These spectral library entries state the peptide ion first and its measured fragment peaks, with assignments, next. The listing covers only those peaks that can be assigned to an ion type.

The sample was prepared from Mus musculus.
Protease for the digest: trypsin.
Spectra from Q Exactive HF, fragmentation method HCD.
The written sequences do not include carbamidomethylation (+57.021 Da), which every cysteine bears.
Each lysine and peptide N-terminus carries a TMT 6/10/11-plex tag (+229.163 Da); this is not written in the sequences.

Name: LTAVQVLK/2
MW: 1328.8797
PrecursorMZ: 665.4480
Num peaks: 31
173.092 26 internal TA
200.139 28 internal VQ-CO
228.135 71 internal VQ
230.170 999 tag ion
272.161 20 internal TAV
299.171 31 internal AVQ
315.259 213 a1
343.254 285 b1
376.275 314 y1
400.219 19 internal TAVQ
416.307 23 a2
426.291 21 b2-H2O
444.302 307 b2
487.344 93 a3
489.359 202 y2
497.329 32 b3-H2O
515.339 346 b3
586.414 33 a4
588.429 137 y3
614.407 215 b4
698.474 14 y4-H2O
699.459 28 y4-NH3
714.472 24 a5
716.487 138 y4
742.467 357 b5
815.555 58 y5
841.534 79 b6
886.592 27 y6
954.620 16 b7
955.621 18 b7 isotope
987.639 32 y7
Estimated confidence: 99%

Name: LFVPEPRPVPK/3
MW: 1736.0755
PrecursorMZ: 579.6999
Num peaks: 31
120.081 95 imm F
169.134 145 internal VP-CO
197.129 65 internal VP
199.108 40 internal PE-CO
227.103 72 internal PE
230.170 801 tag ion
237.168 21 y2++
254.161 306 internal PR
315.259 191 a1
343.254 434 b1
376.275 124 y1
413.279 11 y5++
450.282 20 internal PRPV
461.806 262 y6++
462.328 108 a2
473.329 999 y2
480.257 38 internal PEPR
490.323 653 b2
534.823 18 b7++
561.397 147 a3
572.398 50 y3
574.853 22 y8++
589.391 598 b3
669.450 234 y4
686.444 25 b4
787.493 88 a5
808.526 25 y5-NH3
815.487 188 b5
905.577 42 y6-NH3
922.604 68 y6
1148.700 74 y8
Estimated confidence: 99%

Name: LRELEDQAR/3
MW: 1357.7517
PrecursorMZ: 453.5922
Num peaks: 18
158.093 296 y1-NH3
175.119 489 y1
229.130 47 y2-NH3
230.170 999 tag ion
246.157 54 y2
315.260 113 a1
343.255 55 b1
356.204 39 y3-H2O
357.189 32 y3-NH3
374.214 233 y3
482.329 141 b2-NH3
489.241 55 y4
493.280 105 b6++
493.781 112 b6++ isotope
600.273 46 y5-H2O
611.372 191 b3-NH3
618.286 46 y5
731.367 30 y6
Estimated confidence: 99%